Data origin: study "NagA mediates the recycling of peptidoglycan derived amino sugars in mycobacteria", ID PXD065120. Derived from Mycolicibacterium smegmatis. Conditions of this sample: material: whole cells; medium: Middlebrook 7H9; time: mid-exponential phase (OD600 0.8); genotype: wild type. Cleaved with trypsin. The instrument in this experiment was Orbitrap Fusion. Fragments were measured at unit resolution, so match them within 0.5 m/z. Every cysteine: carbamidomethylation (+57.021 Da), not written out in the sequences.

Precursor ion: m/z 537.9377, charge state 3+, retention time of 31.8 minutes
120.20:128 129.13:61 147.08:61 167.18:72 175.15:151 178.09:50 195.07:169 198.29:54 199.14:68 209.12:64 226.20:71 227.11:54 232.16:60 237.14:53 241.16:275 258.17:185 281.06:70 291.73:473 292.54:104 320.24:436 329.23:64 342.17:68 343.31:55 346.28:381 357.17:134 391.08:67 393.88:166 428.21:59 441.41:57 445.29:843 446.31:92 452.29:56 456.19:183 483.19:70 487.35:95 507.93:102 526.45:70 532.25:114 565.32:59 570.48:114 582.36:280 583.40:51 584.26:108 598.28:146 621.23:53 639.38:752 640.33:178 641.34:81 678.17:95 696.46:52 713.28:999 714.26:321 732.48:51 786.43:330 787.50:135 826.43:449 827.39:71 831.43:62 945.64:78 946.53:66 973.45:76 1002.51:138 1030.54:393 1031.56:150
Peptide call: TRPQDDLFGHVNGR, firm, 99%
Explained intensity: 79%; Source protein: PgPepO oligopeptidase Metallo peptidase MEROPS family M13 (MSMEI_0227, I7FCS2); Position in protein: 27-40; Measured neutral mass: 1610.791 Da; Residues the ladder does not order: T1-R2, P3-Q4
Fragment ions: immonium F 120.20, y1 175.15, y2 232.16, b2-NH3 241.16, b2 258.17, y5++ 291.73, y6++ 320.24, y3-NH3 329.23, y3 346.28, b6++ 357.17, y7++ 393.88, y4-NH3 428.21, y4 445.29, y4 iso1 446.31, b4 483.19, b8++ 487.35, y9++ 507.93, parent-H2O+++ 532.25, y5 582.36, y5 iso1 583.40, b10++ 584.26, b5 598.28, y6 639.38, y6 iso1 640.33, y12++ 678.17, b6 713.28, b6 iso1 714.26, y7 786.43, y7 iso1 787.50, b7 826.43, b7 iso1 827.39, b8 973.45, b9 1030.54, b9 iso1 1031.56